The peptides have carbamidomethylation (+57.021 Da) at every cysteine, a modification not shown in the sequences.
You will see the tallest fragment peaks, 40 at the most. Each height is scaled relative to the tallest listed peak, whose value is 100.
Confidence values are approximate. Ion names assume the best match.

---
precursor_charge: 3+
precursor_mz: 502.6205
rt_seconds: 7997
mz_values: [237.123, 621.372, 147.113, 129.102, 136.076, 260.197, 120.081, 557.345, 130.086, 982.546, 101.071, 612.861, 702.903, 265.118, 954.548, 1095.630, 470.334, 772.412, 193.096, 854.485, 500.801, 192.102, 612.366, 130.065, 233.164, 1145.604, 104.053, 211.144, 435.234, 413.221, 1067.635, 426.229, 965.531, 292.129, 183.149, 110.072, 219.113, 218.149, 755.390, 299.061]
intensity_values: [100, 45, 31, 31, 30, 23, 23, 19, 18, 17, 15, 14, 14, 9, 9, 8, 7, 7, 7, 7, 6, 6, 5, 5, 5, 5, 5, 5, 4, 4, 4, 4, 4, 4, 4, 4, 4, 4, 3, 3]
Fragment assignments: y1 (147.113), y2 (260.197), y4 (470.334), y8++ (500.801), y9++ (557.345), y10++ (621.372), y11++ (702.903), b2 (265.118), y1-H2O (129.102), y1-NH3 (130.086), y10-H2O++ (612.366), y10-NH3++ (612.861), a2 (237.123), internal-PI-CO (183.149), internal-PI (211.144), internal-YQ (292.129), Imm-Q (101.071), Imm-Y (136.076)
Call: TYQLSRWTPIIK
Estimated probability: 99%
Modified residues: none
Formula: C71H112N18O18
Calculated mass: 1504.8402 Da
Share of listed intensity explained: 73%
Bond coverage: 7 of 11
Specificity: one end was not made by the enzyme
Order not fixed by the main ion series: S5-T8, P9-I10

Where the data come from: Source species: Homo sapiens. Sample conditions: material: brain; extract: sarkosyl-insoluble fraction; method: label-free LC-MS/MS, Q Exactive Plus. Proteins were subjected to digestion with trypsin. Peptides were fragmented with HCD.